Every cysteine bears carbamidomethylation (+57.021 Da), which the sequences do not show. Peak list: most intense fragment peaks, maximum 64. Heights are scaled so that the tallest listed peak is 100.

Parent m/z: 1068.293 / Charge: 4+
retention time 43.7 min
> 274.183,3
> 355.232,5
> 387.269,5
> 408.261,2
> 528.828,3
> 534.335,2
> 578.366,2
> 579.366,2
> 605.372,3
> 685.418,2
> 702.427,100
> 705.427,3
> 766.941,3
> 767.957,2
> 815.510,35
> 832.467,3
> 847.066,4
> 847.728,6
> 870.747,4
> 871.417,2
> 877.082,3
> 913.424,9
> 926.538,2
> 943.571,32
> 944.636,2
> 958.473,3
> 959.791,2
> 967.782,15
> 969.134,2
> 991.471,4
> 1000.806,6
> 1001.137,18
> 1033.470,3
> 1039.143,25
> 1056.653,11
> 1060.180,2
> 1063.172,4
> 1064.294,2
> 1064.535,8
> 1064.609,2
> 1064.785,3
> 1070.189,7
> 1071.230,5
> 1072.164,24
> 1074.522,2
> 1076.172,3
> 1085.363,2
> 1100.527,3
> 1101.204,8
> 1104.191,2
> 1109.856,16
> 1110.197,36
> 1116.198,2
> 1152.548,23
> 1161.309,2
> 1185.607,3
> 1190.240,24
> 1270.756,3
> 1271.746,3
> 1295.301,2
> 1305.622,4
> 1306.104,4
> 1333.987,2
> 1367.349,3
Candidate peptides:
1) KVSETFHVPTVTDIHTNEDADMAAQYVDVLQIPAFLVR	0.90
Monoisotopic mass: 4269.1416 Da | Bonds covered: 14 of 37 | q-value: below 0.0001 | Neutral mass: 4269.143 Da
What each peak is: 274.183 -> y2 | 355.232 -> int(LQI) | 387.269 -> y3 | 408.261 -> y7++ | 528.828 -> y9++ | 534.335 -> y4 | 578.366 -> y10++ | 605.372 -> y5 | 685.418 -> y12++ | 702.427 -> y6 | 766.941 -> y13++ | 815.510 -> y7 | 847.066 -> b23+++ | 870.747 -> b24+++ | 913.424 -> b25+++ | 926.538 -> y8-NH3 | 943.571 -> y8 | 967.782 -> b26+++ | 1000.806 -> b27+++ | 1001.137 -> b27+++ iso1 | 1039.143 -> b28+++ | 1056.653 -> y9 | 1072.164 -> b29+++ | 1109.856 -> b30+++ | 1110.197 -> b30+++ iso1 | 1152.548 -> b31+++ | 1190.240 -> b32+++ | 1270.756 -> y11 | 1295.301 -> b35+++ | 1305.622 -> b24++

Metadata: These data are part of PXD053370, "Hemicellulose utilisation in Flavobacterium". This one is from Flavobacterium sp. F52. The sample: material: whole cells; medium: minimal A medium with glucose. Enzyme: trypsin. Recorded on Orbitrap Fusion.